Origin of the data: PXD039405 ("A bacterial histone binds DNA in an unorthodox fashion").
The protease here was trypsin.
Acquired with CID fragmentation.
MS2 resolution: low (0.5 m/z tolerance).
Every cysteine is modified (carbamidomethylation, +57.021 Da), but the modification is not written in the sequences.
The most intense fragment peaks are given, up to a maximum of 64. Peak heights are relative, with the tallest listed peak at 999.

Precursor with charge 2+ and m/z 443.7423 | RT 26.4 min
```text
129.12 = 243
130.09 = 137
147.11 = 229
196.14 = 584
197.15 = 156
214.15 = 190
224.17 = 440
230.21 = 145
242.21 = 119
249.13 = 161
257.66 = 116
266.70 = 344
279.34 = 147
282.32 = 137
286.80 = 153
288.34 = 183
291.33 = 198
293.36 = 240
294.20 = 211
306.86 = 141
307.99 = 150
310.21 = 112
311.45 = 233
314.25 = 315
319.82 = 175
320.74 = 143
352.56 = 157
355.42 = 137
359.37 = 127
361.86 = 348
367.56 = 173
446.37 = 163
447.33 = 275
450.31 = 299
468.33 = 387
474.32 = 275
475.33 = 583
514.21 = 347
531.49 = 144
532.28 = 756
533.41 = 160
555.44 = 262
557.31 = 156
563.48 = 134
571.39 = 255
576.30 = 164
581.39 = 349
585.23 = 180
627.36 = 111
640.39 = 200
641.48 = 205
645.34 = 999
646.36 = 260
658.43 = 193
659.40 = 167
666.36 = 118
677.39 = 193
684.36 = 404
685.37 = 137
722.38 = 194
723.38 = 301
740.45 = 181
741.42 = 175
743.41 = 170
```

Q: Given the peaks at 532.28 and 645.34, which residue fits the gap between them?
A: The observed gap, 113.06, agrees with the residue mass of leucine or isoleucine (L/I), 113.08.

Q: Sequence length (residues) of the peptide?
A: 7 residues long.

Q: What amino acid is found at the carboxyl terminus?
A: The residue is lysine (K).

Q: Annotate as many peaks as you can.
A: 147.11: y1, 532.28: y4, 266.70: y4^2, 645.34: y5, 242.21: b2, 355.42: b3, 129.12: y1-H2O, 224.17: b2-H2O, 474.32: b4-H2O, 576.30: b5-NH3, 722.38: b6-H2O, 214.15: a2, 740.45: b6 or y6-H2O, 533.41: y4 isotope, 646.36: y5 isotope

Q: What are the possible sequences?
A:
- QILHTM(+15.99)K - strong, 85%

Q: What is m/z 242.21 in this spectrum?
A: The peak at m/z 242.21 comes from b2, that is, the first 2 residues (QI), charge 1+.